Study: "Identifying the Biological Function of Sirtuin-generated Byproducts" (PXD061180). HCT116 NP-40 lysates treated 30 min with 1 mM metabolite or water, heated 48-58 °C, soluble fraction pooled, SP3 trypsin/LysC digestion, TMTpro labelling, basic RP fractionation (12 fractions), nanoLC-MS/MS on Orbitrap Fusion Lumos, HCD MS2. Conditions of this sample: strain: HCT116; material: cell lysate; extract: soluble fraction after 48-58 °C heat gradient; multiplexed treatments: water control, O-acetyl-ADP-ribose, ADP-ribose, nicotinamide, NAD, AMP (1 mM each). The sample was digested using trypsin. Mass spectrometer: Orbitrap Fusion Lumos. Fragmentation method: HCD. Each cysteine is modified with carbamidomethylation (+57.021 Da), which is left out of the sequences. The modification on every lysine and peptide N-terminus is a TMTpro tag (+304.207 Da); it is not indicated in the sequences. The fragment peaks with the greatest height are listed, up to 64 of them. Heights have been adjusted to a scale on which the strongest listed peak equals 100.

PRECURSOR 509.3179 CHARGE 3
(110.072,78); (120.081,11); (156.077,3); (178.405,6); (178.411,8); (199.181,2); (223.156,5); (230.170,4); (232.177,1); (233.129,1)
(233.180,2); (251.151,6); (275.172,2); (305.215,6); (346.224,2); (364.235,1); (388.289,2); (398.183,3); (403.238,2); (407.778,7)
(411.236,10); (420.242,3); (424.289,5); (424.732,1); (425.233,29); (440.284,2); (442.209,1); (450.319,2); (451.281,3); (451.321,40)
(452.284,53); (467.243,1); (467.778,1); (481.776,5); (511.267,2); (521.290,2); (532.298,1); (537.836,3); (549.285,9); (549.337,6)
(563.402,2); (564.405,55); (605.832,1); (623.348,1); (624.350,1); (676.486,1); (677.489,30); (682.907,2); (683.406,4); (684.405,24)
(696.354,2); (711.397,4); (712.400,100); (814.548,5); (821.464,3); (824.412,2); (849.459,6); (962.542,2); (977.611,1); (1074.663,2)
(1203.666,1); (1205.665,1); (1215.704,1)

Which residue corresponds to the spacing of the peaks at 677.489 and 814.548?
Gap 137.059: histidine (H), residue mass 137.059.

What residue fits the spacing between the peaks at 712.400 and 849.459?
With a residue mass of 137.059, histidine (H) matches the gap of 137.059.

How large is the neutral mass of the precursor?
1524.932 Da = 3 × (m/z − 1.00728).

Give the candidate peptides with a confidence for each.
1. FPYHLIK 99%

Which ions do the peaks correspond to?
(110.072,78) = imm H; (120.081,11) = imm F; (156.077,3) = ?; (178.405,6) = ?; (178.411,8) = ?; (199.181,2) = ?; (223.156,5) = internal HL-CO; (230.170,4) = ?; (232.177,1) = ?; (233.129,1) = ?
(233.180,2) = ?; (251.151,6) = internal HL; (275.172,2) = ?; (305.215,6) = whole tag; (346.224,2) = ?; (364.235,1) = internal HLI; (388.289,2) = ?; (398.183,3) = internal PYH; (403.238,2) = ?; (407.778,7) = y4++
(411.236,10) = ?; (420.242,3) = ?; (424.289,5) = a1; (424.732,1) = ?; (425.233,29) = b4++; (440.284,2) = ?; (442.209,1) = ?; (450.319,2) = ?; (451.281,3) = ?; (451.321,40) = y1
(452.284,53) = b1; (467.243,1) = ?; (467.778,1) = ?; (481.776,5) = b5++; (511.267,2) = internal PYHL; (521.290,2) = ?; (532.298,1) = ?; (537.836,3) = y6++; (549.285,9) = ?; (549.337,6) = b2
(563.402,2) = ?; (564.405,55) = y2; (605.832,1) = ?; (623.348,1) = ?; (624.350,1) = internal PYHLI; (676.486,1) = ?; (677.489,30) = y3; (682.907,2) = ?; (683.406,4) = ?; (684.405,24) = a3
(696.354,2) = ?; (711.397,4) = ?; (712.400,100) = b3; (814.548,5) = y4; (821.464,3) = a4; (824.412,2) = ?; (849.459,6) = b4; (962.542,2) = b5; (977.611,1) = y5; (1074.663,2) = y6
(1203.666,1) = ?; (1205.665,1) = ?; (1215.704,1) = ?

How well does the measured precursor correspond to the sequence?
The mass error is +0.3 ppm, as the calculated m/z is 509.3177.

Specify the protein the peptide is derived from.
Gametocyte-specific factor 1 (GTSF1, Q8WW33), residues 30 to 36.

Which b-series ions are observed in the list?
b1, b2, b3, b4 and b5.

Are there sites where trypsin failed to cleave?
None.